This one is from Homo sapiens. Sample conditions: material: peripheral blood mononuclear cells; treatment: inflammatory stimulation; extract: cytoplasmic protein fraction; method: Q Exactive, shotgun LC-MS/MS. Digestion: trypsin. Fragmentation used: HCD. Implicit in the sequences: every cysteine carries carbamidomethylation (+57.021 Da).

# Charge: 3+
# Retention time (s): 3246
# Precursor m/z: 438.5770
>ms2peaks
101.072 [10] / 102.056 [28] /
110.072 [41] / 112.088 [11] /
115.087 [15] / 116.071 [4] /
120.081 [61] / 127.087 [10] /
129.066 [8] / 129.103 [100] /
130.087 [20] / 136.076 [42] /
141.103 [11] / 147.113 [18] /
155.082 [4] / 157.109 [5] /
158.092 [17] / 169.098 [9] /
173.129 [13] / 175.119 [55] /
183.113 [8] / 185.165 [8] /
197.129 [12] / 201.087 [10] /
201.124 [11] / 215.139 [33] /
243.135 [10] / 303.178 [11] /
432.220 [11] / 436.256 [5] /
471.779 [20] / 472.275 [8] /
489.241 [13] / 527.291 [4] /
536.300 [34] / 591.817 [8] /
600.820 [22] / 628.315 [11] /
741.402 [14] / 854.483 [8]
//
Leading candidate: LEEALLRGEGAR - confident, 99%
Mods: none; Formula: C55H96N18O19; Precursor error: -0.6 ppm; Explained intensity: 43%; Protein's organism: Homo sapiens; Neutral mass: 1312.709 Da; Order not fixed by the main ion series: L5-R7, G10-A11
Fragment ions: 102.056 = imm(E), 112.088 = imm(R-NH3), 157.109 = y1-H2O, 158.092 = y1-NH3, 175.119 = y1, 215.139 = a2, 243.135 = b2, 303.178 = y3, 432.220 = y4, 436.256 = y8++, 471.779 = y9++, 489.241 = y5, 527.291 = y10-H2O++, 536.300 = y10++, 591.817 = y11-H2O++, 600.820 = y11++, 628.315 = y6-NH3, 741.402 = y7-NH3, 854.483 = y8-NH3